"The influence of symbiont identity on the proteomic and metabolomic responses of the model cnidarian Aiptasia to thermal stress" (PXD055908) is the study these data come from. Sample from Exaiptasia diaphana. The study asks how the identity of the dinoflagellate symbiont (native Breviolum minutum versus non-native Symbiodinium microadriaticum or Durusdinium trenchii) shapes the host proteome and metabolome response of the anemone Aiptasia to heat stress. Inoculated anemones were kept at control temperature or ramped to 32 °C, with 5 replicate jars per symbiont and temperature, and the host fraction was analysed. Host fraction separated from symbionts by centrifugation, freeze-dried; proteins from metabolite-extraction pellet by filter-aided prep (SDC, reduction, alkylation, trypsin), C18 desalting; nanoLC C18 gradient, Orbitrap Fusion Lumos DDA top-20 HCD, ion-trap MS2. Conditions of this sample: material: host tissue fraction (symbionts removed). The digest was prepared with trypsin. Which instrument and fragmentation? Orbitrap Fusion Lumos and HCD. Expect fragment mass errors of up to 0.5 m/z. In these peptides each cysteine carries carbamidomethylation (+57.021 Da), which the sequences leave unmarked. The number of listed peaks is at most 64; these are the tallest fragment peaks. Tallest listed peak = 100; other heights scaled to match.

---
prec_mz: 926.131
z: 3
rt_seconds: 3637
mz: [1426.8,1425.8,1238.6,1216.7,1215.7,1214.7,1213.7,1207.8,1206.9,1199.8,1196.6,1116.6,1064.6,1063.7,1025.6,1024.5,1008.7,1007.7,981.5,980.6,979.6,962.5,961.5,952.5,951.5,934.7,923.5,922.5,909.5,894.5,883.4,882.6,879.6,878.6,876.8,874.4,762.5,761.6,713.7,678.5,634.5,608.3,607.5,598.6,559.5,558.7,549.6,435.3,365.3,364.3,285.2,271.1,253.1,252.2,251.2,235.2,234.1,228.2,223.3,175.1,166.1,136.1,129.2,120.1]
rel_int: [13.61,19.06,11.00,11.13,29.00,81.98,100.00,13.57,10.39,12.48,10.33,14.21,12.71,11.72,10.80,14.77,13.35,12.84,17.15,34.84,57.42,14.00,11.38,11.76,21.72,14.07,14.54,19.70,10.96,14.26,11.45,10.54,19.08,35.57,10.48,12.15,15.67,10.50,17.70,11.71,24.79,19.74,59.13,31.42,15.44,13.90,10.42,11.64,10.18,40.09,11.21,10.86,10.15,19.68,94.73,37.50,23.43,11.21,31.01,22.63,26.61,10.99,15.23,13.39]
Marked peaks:
ion	m/z
y1 +R	175.1
y3 +FI	435.3
y5 +NE	678.5
y7 +SL	878.6
y8 +T	979.6
y9 +H	1116.6
y10 +P	1213.7
y10^2	607.5
y12 +PD	1425.8
y12^2	713.7
y16^2	934.7
b2 +LH	251.2
b3 +I	364.3
b6 +NGV	634.5
b7 +Q	762.5
b8 +F	909.5
b9 +D	1024.5
y8-H2O	961.5
y10-NH3	1196.6
a2	223.3
immonium F	120.1
b3+i	365.3
y7+i	879.6
y8+i	980.6
b9+i	1025.6
y10+i	1214.7
y12+i	1426.8
Possible sequences:
1. LHINGVQFDVNNPDPHTSLNEFIR: very high
Formula: C123H186N36O38
Theoretical neutral mass: 2775.3729 Da
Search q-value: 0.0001
Stretches of unproven order: L1-H2, N4-V6, V10-N12, P13-D14, S18-L19, N20-E21, F22-I23